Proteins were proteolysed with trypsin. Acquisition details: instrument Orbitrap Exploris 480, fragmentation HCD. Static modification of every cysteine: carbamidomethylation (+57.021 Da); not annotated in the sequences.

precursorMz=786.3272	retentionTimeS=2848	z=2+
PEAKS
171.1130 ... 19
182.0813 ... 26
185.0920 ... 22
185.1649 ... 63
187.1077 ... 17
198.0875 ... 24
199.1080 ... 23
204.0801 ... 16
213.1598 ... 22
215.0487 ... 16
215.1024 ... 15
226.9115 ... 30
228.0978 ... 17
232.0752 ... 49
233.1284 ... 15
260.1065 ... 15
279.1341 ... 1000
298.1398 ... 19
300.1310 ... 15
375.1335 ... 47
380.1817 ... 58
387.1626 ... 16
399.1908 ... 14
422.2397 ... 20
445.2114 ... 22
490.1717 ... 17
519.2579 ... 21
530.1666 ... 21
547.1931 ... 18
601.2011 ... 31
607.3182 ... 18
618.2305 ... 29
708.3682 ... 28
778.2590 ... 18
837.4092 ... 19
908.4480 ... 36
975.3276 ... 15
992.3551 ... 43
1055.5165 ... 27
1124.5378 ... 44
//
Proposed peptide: ACSNGQCVDVTTPY, 0.99
Modifications: only the fixed ones
Formula: C63H98N18O25S2
Calculated mass: 1570.6392 Da
Precursor error: +0.4 ppm
Share of listed intensity explained: 74%
Stretches of unproven order: A1-C2, S3-G5, V8-D9, V10-T11
Assignments:
m/z 279.1341: y2
m/z 380.1817: y3
m/z 232.0752: b2
m/z 375.1335: int. CVD
m/z 992.3551: b9
m/z 601.2011: b6-NH3
m/z 618.2305: b6
m/z 182.0813: y1
m/z 199.1080: int. TP
m/z 171.1130: int. TP-CO
m/z 778.2590: b7
m/z 187.1077: int. VD-CO
m/z 490.1717: b5
m/z 204.0801: a2
m/z 387.1626: int. SNGQ
m/z 975.3276: b9-NH3
m/z 260.1065: int. CV
m/z 215.1024: int. VD
m/z 300.1310: int. NGQ